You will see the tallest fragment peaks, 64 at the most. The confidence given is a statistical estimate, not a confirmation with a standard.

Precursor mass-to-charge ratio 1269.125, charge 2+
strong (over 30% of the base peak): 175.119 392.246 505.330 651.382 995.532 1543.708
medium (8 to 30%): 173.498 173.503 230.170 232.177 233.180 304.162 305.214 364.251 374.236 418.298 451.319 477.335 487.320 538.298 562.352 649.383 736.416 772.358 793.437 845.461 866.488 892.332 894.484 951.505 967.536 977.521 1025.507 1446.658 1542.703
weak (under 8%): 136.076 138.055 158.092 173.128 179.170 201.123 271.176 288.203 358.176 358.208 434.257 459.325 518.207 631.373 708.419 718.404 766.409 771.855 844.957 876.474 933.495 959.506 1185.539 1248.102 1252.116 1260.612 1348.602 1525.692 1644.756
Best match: (+304.21)-SIGSSGTTPPYC(+57.02)C(+57.02)VDLYSLR (0.99)
Calculated monoisotopic mass: 2536.2263 Da; Matched intensity: 72%; Cleavages seen: 16 of 19; Order taken from the database: C13-V14, Y17-S18
Ions assigned: {"immonium Y": 136.076, "y1-NH3": 158.092, "SL-CO internal": 173.128, "y1": 175.119, "SL internal": 201.123, "y2-NH3": 271.176, "y2": 288.203, "whole tag": 305.214, "PPY internal": 358.176, "y3-NH3": 358.208, "a1": 364.251, "b1": 392.246, "a2": 477.335, "b2-H2O": 487.320, "b2": 505.330, "PPYC(+57.02) internal": 518.207, "y4": 538.298, "b3": 562.352, "b4-H2O": 631.373, "b4": 649.383, "y5": 651.382, "a5": 708.419, "b5-H2O": 718.404, "b5": 736.416, "y6": 766.409, "y12 2+": 771.855, "b6": 793.437, "a7": 866.488, "b7-H2O": 876.474, "b7": 894.484, "a8": 967.536, "b8-H2O": 977.521, "b8": 995.532, "y8": 1025.507, "y9": 1185.539, "p-NH3 2+": 1260.612, "y10": 1348.602, "y12-NH3": 1525.692, "y12": 1542.703, "y12 iso1": 1543.708}

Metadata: Organism of origin: Rattus norvegicus. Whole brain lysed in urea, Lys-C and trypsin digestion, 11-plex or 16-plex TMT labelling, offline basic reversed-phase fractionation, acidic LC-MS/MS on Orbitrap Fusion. The sample: material: whole brain. Peptides were produced with trypsin as the protease. Fragmentation was carried out by HCD, with Orbitrap Fusion as the instrument.